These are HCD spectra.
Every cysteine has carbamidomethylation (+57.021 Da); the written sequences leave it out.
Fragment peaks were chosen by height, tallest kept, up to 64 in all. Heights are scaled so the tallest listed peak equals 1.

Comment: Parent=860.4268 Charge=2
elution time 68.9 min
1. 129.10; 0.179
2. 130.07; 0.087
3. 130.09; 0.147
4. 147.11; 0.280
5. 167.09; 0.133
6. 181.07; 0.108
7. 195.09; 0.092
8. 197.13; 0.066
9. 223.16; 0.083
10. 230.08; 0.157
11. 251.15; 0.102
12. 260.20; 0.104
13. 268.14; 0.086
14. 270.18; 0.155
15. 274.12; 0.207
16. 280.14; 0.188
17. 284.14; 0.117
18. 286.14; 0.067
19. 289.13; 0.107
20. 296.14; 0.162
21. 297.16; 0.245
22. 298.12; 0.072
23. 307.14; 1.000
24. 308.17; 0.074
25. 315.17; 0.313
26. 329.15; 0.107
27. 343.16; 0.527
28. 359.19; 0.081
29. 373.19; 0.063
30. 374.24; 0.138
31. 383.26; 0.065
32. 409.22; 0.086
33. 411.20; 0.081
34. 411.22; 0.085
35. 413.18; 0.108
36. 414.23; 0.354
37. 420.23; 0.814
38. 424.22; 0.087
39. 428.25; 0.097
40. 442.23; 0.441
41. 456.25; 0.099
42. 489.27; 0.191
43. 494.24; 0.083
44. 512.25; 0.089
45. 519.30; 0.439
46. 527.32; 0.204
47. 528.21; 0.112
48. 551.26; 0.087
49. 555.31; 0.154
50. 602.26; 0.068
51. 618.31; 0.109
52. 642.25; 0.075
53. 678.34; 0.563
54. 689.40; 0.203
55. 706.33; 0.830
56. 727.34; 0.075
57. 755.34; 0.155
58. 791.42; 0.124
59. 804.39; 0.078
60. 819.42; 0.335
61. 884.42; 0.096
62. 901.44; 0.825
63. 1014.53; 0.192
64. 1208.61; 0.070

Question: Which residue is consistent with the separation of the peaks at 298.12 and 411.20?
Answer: The step is 113.08; leucine or isoleucine (L/I) has residue mass 113.08 and matches it.

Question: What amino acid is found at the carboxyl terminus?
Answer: Lysine, K.

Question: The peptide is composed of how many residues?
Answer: 14 amino acid residues.

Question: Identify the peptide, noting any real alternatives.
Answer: [-17.0265]-QWLTGHLPWEDNLK (confident)

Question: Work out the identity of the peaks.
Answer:
129.10,y1-H2O
130.09,y1-NH3
147.11,y1
260.20,y2
296.14,int(TGH)
298.12,b2
308.17,int(GHL)
343.16,int(DNL)
374.24,y3
409.22,int(LTGH)
411.20,b3
413.18,int(PWE)
489.27,y4
494.24,b4-H2O
512.25,b4
528.21,int(PWED)
551.26,b5-H2O
618.31,y5
642.25,int(PWEDN)
678.34,a6
706.33,b6
755.34,int(PWEDNL)
791.42,a7
804.39,y6
819.42,b7
884.42,y7-NH3
901.44,y7
1014.53,y8
1208.61,y10